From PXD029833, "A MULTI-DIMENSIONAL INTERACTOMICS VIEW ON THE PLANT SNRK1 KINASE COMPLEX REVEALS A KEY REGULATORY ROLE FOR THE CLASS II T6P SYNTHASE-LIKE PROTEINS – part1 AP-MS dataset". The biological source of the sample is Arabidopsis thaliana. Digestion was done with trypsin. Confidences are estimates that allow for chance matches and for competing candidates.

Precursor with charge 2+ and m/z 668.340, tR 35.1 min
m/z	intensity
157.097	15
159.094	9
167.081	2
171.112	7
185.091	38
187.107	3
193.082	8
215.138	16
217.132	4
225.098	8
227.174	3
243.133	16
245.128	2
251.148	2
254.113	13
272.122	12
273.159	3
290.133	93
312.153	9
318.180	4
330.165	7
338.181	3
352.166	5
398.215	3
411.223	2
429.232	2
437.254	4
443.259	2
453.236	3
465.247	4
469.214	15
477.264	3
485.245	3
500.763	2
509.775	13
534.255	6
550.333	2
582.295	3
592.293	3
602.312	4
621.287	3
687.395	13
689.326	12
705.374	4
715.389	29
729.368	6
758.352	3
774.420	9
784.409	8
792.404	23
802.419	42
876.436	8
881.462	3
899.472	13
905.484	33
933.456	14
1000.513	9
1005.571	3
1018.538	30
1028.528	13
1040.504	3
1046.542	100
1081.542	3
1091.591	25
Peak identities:
b9 1046.542
y3 290.133
b7 802.419
int. SP 185.091
b6 715.389
int. HSPF 469.214
int. SP-28 157.097
b8 899.472
a6 687.395
b9-18 1028.528
y3-18 272.122
int. HS 225.098
b7-18 784.409
y2 193.082
b2 171.112
y5 534.255
int. GFF 352.166
b4 465.247
a4 437.254
b3 318.180
int. PF-28 217.132
int. FLHS 485.245
y6 621.287
b8-18 881.462
int. FLH 398.215
int. LHS 338.181
int. LH 251.148
int. PF 245.128
int. SP-18 167.081
Best match: LGFFLHSPFPSS (near certain, 98%)
Formula: C66H90N14O16
Theoretical neutral mass: 1334.6659 Da
Intensity explained: 60%
Bond coverage: 8 of 11
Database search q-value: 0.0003
Measured neutral mass: 1334.665 Da
Residues the ladder does not order: L1-G2, L5-H6